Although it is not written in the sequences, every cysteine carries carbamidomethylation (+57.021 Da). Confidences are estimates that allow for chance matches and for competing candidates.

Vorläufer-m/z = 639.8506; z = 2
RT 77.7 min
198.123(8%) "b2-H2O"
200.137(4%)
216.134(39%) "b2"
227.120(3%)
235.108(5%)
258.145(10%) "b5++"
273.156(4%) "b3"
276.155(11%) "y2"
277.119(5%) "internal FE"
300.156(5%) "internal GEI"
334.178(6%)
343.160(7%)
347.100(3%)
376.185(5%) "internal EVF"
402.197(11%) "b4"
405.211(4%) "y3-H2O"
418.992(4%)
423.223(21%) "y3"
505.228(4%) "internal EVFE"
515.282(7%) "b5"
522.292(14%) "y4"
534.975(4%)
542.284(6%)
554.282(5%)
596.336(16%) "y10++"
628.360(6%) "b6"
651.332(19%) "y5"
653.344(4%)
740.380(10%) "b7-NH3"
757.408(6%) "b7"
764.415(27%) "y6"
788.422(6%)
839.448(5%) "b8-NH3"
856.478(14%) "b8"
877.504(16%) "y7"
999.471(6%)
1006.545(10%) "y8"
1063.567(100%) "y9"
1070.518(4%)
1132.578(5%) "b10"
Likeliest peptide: SKGEIIEVFEK (confidence 99%)
Mods: none
Calculated monoisotopic mass: 1277.6867 Da
Share of listed intensity explained: 85%
Backbone bonds with an ion: 10 of 10
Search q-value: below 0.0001
Protein: 5-methyltetrahydropteroyltriglutamate--homocysteine methyltransferase (metE, O67606)
Position in protein: 671-681
Organism: Aquifex aeolicus
Precursor neutral mass: 1277.687 Da
Order not shown by the fragments: none
Probable second peptide in the scan: GLYAVGECACVSVHGANR [z=3] - b3 334.18, y5 554.28, y6 653.34, y10 1070.52

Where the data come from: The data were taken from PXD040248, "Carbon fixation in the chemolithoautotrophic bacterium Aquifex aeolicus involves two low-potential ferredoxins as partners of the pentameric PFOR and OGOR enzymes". Biological source: Aquifex aeolicus. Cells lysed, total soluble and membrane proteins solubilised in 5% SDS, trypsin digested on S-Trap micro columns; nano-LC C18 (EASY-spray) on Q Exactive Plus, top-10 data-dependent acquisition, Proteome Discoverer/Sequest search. Sample details: strain: VF5; material: cells; medium: SME mineral medium with H2/CO2 and thiosulfate; time: late exponential phase; extract: soluble fraction. The protease used was trypsin. The fragments were produced by HCD.